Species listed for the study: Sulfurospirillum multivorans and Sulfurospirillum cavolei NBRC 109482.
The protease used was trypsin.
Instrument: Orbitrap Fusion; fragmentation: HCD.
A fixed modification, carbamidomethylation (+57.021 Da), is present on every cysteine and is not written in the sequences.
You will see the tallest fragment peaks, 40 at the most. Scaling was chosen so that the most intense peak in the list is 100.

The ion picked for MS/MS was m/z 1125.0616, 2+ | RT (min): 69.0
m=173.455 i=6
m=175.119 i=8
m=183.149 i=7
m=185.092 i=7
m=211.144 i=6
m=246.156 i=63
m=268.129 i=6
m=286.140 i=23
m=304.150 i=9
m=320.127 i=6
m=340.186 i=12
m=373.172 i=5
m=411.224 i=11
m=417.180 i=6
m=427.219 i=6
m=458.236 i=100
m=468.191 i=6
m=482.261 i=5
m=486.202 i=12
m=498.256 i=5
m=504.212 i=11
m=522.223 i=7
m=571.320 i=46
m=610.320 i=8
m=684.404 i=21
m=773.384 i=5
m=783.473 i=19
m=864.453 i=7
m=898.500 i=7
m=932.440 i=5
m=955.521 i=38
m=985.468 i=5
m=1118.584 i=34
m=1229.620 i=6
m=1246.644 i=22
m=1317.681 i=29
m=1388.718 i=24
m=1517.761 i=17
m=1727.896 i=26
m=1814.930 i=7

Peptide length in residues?
21 residues in total.

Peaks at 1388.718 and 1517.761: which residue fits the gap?
Gap: 129.043 | Match: glutamate (E) | Residue mass: 129.043

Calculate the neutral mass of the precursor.
2248.109 Da, where the mass equals 2 times (m/z − 1.00728).

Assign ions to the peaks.
ion	m/z
y1 +R	175.119
y2 +A	246.156
y4 +PD	458.236
y5 +L	571.320
y6 +I	684.404
y7 +V	783.473
y8 +D	898.500
y9 +G	955.521
y10 +Y	1118.584
y11 +Q	1246.644
y12 +A	1317.681
y13 +A	1388.718
y14 +E	1517.761
y16 +PI	1727.896
y16++	864.453
y17 +S	1814.930
b3 +TTT	304.150
b5 +MS	522.223
b9	932.440
y11-NH3	1229.620
b2-H2O	185.092
b3-H2O	286.140
b4-H2O	417.180
b5-H2O	504.212
b10-H2O	985.468
internal PI-CO	183.149
internal PI	211.144
internal TMS	320.127
internal PIE	340.186
internal PIEA	411.224
internal SPIE	427.219
internal PIEAA	482.261
internal PIEAAQ	610.320

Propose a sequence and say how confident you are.
TTTMSPIEAAQYGDVILPDAR
Assignment confidence: 99%